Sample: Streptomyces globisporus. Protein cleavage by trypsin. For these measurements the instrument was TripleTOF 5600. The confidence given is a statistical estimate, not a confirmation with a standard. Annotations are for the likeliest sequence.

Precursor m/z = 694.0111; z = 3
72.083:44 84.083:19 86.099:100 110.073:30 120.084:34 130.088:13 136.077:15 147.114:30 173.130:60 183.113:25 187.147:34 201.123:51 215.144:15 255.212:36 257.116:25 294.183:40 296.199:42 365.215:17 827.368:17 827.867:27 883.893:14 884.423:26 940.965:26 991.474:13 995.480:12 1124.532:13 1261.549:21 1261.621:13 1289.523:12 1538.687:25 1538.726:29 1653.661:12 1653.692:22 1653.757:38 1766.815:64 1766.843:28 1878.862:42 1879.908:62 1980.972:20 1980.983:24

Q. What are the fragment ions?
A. 86.099 [imm L/I]; 1766.815 [y16]; 1879.908 [y17]; 173.130 [a2]; 201.123 [b2]; 72.083 [imm V]; 296.199 [b3-H2O]; 294.183 [y2]; 1653.757 [y15]; 147.114 [y1]; 110.073 [imm H]; 1538.726 [y14]; 827.867 [y15++ isotope]; 183.113 [y3++]; 1980.972 [y18]; 365.215 [y3]; 827.368 [y15++]; 136.077 [imm Y]; 1124.532 [y10]; 1261.621 [y11]; 130.088 [y1-NH3]

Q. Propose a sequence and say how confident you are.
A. VTLLDGGYHEVDSSELAFK
Match confidence: confident, 99%
Alternative assignments: none close

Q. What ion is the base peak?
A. The annotation at m/z 86.099 is imm L/I, which stands for the immonium ion of leucine or isoleucine.

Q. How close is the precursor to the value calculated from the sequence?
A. The mass error is -2.2 ppm, as the calculated m/z is 694.0126.

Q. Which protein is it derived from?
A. Elongation factor G (fusA, A0ABM9GR46), residues 580 to 598.